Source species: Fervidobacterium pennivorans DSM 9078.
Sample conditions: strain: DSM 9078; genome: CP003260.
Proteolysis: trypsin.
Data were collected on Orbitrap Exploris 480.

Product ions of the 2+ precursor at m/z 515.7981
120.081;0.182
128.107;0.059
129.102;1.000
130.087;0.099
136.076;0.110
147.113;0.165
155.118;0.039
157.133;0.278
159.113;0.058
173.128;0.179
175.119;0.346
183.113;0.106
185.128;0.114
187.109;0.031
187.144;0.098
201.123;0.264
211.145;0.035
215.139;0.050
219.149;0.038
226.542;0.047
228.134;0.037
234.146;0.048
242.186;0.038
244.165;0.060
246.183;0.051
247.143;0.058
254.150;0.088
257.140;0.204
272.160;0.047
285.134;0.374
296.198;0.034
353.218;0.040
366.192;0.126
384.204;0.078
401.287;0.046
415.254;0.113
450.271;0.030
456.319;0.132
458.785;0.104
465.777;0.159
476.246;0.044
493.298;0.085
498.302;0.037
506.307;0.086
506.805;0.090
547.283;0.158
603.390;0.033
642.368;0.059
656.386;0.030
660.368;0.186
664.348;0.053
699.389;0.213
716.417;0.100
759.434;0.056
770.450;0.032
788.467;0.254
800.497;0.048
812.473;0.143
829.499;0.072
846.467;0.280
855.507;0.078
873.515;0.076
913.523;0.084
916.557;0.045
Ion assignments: y1 at 175.119; y4 at 476.246; y5 at 547.283; y6 at 660.368; y7 at 759.434; y8 at 846.467; b2 at 185.128; b3 at 272.160; b3-H2O at 254.150; b4-H2O at 353.218; a2 at 157.133; a3 at 244.165
Sequence: AISVIAATER (near certain, 99%)
Formula: C44H79N13O15
Calculated monoisotopic mass: 1029.5819 Da
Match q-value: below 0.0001
Source protein: Fructose-1,6-bisphosphatase (Ferpe_1596, H9UDR2)
Species: Fervidobacterium pennivorans
Observed mass: 1029.582 Da
Peptide ends: one end was not made by the enzyme